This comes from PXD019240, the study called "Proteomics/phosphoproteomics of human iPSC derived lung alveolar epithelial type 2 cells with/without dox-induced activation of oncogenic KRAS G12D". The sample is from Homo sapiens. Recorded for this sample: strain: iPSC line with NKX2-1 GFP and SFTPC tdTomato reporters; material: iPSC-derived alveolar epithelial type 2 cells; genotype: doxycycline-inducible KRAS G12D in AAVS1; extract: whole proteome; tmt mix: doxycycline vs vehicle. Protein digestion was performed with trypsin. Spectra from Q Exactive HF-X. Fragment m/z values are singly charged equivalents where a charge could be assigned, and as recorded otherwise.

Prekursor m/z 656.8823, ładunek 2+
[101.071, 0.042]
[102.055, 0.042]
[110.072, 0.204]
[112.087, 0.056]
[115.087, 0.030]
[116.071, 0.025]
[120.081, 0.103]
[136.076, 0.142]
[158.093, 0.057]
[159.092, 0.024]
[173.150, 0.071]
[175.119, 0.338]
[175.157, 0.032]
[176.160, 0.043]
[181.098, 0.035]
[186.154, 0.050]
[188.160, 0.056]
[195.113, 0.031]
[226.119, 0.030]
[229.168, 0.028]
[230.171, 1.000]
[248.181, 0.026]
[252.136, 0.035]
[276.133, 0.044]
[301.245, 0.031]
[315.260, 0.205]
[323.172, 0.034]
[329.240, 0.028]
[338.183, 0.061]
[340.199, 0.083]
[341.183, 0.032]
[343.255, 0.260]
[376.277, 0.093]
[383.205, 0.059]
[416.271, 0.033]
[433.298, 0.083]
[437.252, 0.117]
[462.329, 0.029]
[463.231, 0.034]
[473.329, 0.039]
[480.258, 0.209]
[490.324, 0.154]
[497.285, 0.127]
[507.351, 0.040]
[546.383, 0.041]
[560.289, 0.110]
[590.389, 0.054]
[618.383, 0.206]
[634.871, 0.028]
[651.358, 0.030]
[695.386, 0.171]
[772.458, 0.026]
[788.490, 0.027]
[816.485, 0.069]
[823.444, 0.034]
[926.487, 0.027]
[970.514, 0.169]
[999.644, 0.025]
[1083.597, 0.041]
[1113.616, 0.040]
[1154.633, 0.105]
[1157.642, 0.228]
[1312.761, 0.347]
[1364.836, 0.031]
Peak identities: [(175.119, "y1 +R"), (497.285, "y5"), (695.386, "y7 +PT"), (823.444, "y8 +Q"), (970.514, "y9 +F"), (343.255, "b1 +[TMT6plex]-I"), (490.324, "b2 +F"), (618.383, "b3 +Q"), (816.485, "b5 +PT"), (158.093, "y1-NH3"), (383.205, "y4-NH3"), (480.258, "y5-NH3"), (315.260, "a1"), (462.329, "a2"), (590.389, "a3"), (788.490, "a5"), (1312.761, "parent"), (226.119, "internal PGA"), (252.136, "internal PPG"), (323.172, "internal PPGA"), (101.071, "immonium Q"), (112.087, "immonium R-NH3"), (120.081, "immonium F"), (230.171, "whole tag")]
Sequence: [TMT6plex]-IFQPTPPGAR
Reliability: 0.99
PTMs: a TMT 6/10/11-plex tag on the N-terminus; Bonds covered: 5 of 9; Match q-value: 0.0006; Protein's organism: Homo sapiens; Measured neutral mass: 1311.750 Da; Residues whose order the peaks leave open: P4-T5, P6-A9